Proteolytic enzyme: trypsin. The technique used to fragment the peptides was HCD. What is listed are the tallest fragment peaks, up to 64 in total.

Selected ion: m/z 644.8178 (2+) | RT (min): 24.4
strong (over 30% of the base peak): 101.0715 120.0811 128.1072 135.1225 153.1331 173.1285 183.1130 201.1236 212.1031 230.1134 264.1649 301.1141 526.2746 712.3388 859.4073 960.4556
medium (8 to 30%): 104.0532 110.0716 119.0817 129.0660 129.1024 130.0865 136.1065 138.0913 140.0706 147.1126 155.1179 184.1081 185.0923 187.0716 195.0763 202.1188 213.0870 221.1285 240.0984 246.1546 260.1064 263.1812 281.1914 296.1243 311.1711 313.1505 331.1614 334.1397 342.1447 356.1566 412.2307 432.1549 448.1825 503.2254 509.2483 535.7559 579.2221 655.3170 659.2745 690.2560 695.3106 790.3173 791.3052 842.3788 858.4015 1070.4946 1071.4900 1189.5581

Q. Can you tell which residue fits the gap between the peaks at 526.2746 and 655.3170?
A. The gap is 129.0424, which matches glutamate (E), residue mass 129.0426.

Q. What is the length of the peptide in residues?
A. Number of residues: 11.

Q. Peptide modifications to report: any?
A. Yes, the following: a heavy SILAC label on K11.

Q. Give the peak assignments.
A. 153.1331 y1 | 281.1914 y2 | 412.2307 y3 | 526.2746 y4 | 655.3170 y5 | 712.3388 y6 | 859.4073 y7 | 960.4556 y8 | 1189.5581 y10 | 201.1236 b2 | 135.1225 y1-H2O | 136.1065 y1-NH3 | 263.1812 y2-H2O | 264.1649 y2-NH3 | 509.2483 y4-NH3 | 695.3106 y6-NH3 | 842.3788 y7-NH3 | 1070.4946 y9-H2O | 1071.4900 y9-NH3 | 535.7559 y9-H2O²⁺ | 183.1130 b2-H2O | 311.1711 b3-H2O | 173.1285 a2 | 187.0716 int(GE) | 202.1188 int(TQ-CO) | 212.1031 int(TQ-H2O) | 230.1134 int(TQ) | 260.1064 int(MQ) | 301.1141 int(GEN) | 313.1505 int(TQT-H2O) | 331.1614 int(TQT) | 334.1397 int(FGE) | 432.1549 int(GENM) | 448.1825 int(FGEN) | 101.0715 Imm-Q | 104.0532 Imm-M | 120.0811 Imm-F

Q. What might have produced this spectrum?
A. VTQTFGENMQK(+6)
Confidence in the match: secure, 99%
Other possibilities: none close

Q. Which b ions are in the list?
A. b2.

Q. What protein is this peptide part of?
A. Apolipoprotein A-IV (Apoa4, P06728), residues 120 to 130.

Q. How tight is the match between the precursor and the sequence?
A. Calculated m/z: 644.8185; error: -1.1 ppm.